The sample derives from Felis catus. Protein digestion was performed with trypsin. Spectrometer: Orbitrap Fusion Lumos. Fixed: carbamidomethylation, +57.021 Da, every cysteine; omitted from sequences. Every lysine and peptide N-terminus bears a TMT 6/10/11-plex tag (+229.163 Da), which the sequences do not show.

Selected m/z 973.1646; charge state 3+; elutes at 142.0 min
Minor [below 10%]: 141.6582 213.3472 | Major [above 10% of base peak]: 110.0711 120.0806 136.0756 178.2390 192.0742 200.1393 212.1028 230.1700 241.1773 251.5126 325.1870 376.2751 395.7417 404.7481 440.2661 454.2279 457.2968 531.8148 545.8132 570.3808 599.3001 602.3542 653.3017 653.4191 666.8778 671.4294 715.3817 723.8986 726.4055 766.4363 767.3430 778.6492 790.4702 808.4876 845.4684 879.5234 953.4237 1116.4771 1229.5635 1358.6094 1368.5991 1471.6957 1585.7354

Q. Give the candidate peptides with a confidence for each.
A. NIITHAPNLENIELYWNSYNNR
Estimated probability: 0.99
Also possible: none

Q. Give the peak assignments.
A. immonium H 110.0711; immonium Y 136.0756; internal PN 212.1028; intact tag 230.1700; internal PNL 325.1870; b5-H2O(2+) 395.7417; b5(2+) 404.7481; b6(2+) 440.2661; internal PNLE 454.2279; b2 457.2968; b8(2+) 545.8132; b3 570.3808; b9(2+) 602.3542; y5 653.3017; b4-H2O 653.4191; b10(2+) 666.8778; b4 671.4294; b11-NH3(2+) 715.3817; b11(2+) 723.8986; y6 767.3430; b5-H2O 790.4702; b5 808.4876; b6 879.5234; y7 953.4237; y8 1116.4771; y9 1229.5635; y10 1358.6094; y11 1471.6957; y12 1585.7354

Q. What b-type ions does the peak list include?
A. b2, b3, b4, b5, b6, b8, b9, b10 and b11.

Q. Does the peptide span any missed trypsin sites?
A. No, none.

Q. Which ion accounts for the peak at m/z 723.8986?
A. m/z 723.8986: b11(2+), the first 11 residues (NIITHAPNLEN), charge 2+.

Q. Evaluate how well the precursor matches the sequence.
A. Error in ppm: -0.1 (calculated m/z 973.1647).